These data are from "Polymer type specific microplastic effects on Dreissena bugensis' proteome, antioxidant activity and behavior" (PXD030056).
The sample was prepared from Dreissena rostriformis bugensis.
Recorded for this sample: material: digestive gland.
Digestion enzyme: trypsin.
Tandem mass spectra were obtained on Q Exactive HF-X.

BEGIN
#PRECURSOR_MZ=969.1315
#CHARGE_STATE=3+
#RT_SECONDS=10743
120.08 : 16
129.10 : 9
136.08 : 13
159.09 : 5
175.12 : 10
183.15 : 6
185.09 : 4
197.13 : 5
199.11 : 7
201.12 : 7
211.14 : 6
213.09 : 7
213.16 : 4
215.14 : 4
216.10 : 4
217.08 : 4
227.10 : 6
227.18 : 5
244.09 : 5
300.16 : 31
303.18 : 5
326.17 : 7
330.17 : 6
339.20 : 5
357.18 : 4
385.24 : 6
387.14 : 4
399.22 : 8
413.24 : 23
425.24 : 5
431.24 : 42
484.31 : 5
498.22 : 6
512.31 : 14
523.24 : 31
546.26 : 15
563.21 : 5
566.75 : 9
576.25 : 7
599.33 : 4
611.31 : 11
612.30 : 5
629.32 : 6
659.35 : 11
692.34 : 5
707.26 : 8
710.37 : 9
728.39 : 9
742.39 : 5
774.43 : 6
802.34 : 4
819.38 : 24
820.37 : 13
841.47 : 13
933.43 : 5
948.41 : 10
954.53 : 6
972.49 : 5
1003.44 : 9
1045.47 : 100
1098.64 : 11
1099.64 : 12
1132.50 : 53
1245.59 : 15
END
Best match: ADILVSELLGSFGDNELSPEC[+57.0215]LDGAQR 99%
Monoisotopic mass: 2904.3811 Da
Explained intensity: 69%
Measured neutral mass: 2904.373 Da
Residues the ladder does not order: A1-I3, S6-L8, L9-E16, G24-A25
Identified fragments: y9 (1045.47); y10 (1132.50); y4 (431.24); y9++ (523.24); b3 (300.16); y7 (819.38); b4 (413.24); Imm-F (120.08); y11 (1245.59); y5 (546.26); b5 (512.31); b8 (841.47); y6 (659.35); y8 (948.41); y1 (175.12); b7-H2O (710.37); y10++ (566.75); int(LS) (201.12); int(PE-CO) (199.11); int(PE) (227.10); a4 (385.24); int(SEL) (330.17); a5 (484.31); y2 (303.18); int(IL) (227.18); int(NE) (244.09); int(SP) (185.09); int(NEL) (357.18); int(LV) (213.16); int(SE) (217.08); int(PEC[+57.0215]) (387.14); int(NE-CO) (216.10)